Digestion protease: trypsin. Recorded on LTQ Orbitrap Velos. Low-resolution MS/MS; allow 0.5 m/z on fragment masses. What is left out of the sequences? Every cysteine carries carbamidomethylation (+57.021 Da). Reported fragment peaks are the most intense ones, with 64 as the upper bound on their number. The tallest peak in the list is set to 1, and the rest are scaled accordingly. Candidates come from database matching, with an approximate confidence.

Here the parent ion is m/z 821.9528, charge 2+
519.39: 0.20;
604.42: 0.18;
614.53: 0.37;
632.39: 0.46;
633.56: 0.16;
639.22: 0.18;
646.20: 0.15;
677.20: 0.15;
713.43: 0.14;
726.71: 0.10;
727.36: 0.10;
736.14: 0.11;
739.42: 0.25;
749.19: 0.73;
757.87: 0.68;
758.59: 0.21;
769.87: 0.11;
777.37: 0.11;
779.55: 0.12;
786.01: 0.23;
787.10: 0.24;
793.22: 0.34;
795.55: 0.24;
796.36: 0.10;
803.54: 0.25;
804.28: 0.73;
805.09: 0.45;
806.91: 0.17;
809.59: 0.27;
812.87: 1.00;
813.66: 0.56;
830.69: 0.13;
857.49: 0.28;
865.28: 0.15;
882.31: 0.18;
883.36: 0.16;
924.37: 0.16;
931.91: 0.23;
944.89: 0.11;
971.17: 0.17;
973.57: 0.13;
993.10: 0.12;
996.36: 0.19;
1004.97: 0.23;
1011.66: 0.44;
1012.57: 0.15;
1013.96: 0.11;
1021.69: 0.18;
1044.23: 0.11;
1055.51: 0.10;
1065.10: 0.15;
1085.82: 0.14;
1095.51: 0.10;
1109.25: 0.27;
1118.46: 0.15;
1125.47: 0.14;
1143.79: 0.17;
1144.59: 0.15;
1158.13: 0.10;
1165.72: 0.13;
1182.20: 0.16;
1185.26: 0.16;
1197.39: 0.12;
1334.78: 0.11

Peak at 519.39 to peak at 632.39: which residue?
Here the gap is 113.00, a match for leucine or isoleucine (L/I) with its residue mass of 113.08.

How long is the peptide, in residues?
14 amino acid residues.

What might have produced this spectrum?
SRFKLPKFNFSGSK
Conf.: fairly confident, 90%
Also possible: n/a

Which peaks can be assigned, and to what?
b4 = 519.39 | a5 = 604.42 | b5-H2O = 614.53 | b5 = 632.39 | b5 isotope = 633.56 | y6 = 639.22 | b13++ = 749.19 | precursor-H2O++ = 812.87 | b7 = 857.49 | y9 = 1011.66 | y9 isotope = 1012.57 | b11-H2O = 1334.78